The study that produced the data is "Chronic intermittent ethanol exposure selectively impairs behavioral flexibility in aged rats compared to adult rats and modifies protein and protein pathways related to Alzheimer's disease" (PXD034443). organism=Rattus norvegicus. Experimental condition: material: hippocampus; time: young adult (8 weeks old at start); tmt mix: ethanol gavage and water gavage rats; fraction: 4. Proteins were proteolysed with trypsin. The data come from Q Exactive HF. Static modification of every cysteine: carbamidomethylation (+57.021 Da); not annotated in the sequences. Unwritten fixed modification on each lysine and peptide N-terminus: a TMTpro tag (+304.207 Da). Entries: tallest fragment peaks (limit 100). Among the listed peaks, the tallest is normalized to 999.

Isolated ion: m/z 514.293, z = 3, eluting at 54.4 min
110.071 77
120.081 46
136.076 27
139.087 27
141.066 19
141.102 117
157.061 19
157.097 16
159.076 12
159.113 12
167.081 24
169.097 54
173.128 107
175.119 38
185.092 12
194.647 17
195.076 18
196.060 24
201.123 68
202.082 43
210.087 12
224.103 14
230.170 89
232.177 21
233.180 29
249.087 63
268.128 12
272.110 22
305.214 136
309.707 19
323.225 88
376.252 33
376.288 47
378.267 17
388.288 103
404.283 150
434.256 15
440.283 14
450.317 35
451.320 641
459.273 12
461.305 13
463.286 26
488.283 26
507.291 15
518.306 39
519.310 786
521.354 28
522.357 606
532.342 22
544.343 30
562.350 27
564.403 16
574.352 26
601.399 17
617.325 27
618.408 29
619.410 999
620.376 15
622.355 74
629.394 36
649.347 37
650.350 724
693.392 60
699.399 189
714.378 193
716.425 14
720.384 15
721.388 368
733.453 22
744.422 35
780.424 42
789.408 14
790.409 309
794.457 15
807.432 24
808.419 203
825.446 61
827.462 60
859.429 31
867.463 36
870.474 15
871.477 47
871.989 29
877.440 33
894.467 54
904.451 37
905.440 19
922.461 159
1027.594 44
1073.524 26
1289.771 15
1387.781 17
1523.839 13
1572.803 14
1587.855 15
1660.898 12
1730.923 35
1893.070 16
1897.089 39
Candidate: VDMASNPAK (99%)
PTMs: only the fixed ones
Formula: C54[13C]14H115N13[15N]4O20S
Bonds covered: 8 of 8
Matched peaks:
| m/z | ion |
|---|---|
| 141.07 | internal-AS-H2O |
| 141.10 | internal-PA-CO |
| 159.08 | internal-AS |
| 169.10 | internal-PA |
| 202.08 | internal-SN |
| 305.21 | tag ion |
| 376.29 | a(1) |
| 404.28 | b(1) |
| 451.32 | y(1) |
| 519.31 | b(2) |
| 522.36 | y(2) |
| 601.40 | y(3)-H2O |
| 619.41 | y(3) |
| 622.36 | a(3) |
| 650.35 | b(3) |
| 693.39 | a(4) |
| 716.43 | y(4)-NH3 |
| 721.39 | b(4) |
| 733.45 | y(4) |
| 780.42 | a(5) |
| 790.41 | b(5)-H2O |
| 808.42 | b(5) |
| 894.47 | a(6) |
| 904.45 | b(6)-H2O |
| 905.44 | b(6)-NH3 |
| 922.46 | b(6) |
| 1073.52 | b(8)-NH3 |